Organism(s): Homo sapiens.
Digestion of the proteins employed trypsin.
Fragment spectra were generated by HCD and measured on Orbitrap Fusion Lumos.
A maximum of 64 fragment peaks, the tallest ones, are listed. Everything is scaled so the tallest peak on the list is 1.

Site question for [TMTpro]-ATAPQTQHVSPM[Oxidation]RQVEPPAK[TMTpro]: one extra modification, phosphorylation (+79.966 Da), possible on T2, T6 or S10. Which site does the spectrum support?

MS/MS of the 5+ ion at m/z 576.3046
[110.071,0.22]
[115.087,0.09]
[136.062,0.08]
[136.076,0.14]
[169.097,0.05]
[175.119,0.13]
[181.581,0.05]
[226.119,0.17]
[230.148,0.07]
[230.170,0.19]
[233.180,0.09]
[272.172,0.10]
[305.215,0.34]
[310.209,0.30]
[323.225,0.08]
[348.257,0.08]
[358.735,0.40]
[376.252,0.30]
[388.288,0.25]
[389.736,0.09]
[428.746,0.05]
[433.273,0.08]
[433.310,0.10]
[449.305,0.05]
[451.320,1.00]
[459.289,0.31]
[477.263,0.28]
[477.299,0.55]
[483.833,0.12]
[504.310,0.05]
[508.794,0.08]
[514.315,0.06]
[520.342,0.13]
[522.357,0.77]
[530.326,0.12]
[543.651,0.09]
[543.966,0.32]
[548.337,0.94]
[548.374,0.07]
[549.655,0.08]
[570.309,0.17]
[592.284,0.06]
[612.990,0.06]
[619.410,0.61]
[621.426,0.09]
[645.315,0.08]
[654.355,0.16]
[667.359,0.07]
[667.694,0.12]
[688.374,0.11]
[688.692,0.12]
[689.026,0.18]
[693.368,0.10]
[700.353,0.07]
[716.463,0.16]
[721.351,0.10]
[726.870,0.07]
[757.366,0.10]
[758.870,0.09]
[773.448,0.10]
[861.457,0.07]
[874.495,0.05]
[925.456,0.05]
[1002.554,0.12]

The site is S10: [TMTpro]-ATAPQTQHVS[Phospho]PM[Oxidation]RQVEPPAK[TMTpro]. Judged by b8^2+ at 570.309, b6 at 874.495 and b7 at 1002.554, the fit is to S10 and not to T6. Supporting ion data: b2 at 477.299, b3 at 548.337 and b8^2+ at 570.309. Fit: S10, not T2.

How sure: almost certain, 99%
Fragment annotation: y1 (451.320) | y2 (522.357) | y3 (619.410) | y3^2+ (310.209) | y4 (716.463) | y4^2+ (358.735) | b1 (376.252) | b2 (477.299) | b3 (548.337) | b5 (773.448) | b6 (874.495) | b7 (1002.554) | b8^2+ (570.309) | b14^3+ (645.315) | b16^3+ (721.351) | y1-H2O (433.310) | b2-H2O (459.289) | b3-H2O (530.326) | b10-H3PO4^2+ (654.355) | a1 (348.257) | a2 (449.305) | a3 (520.342) | AP internal (169.097) | PQ internal (226.119) | PQTQH internal (592.284) | PM[Oxidation]RQVE internal (757.366) | immonium H (110.071) | tag ion (305.215)